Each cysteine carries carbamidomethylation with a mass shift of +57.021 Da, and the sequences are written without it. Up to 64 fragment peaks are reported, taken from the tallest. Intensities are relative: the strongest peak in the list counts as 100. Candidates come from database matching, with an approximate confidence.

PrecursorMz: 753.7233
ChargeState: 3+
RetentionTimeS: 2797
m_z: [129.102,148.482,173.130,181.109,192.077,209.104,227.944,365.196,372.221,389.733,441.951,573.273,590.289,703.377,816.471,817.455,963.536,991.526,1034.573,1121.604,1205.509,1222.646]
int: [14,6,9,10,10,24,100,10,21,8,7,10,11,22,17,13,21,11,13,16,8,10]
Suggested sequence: AHGVDKVVACTSAFLLW[Dioxidation]GPAK [fairly high]
PTMs: dioxidation on W17 | Monoisotopic mass: 2258.1518 Da | Precursor error: -1.6 ppm | Backbone bonds with an ion: 10 of 20 | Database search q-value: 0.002 | Measured neutral mass: 2258.148 Da | Order taken from the database: A1-H2, G3-V4, D5-C10, G18-K21
Explained peaks:
129.102 y1-H2O
181.109 a2
209.104 b2
365.196 b4
372.221 y4
573.273 y5-NH3
590.289 y5
703.377 y6
816.471 y7
963.536 y8
1034.573 y9
1121.604 y10
1222.646 y11

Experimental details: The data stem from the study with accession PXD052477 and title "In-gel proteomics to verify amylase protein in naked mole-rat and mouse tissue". The study covers Mus musculus and Heterocephalus glaber. The sample: extract: in-gel tryptic digest. Digestion: trypsin. Instrument: Orbitrap Exploris 480 (fragmentation by HCD).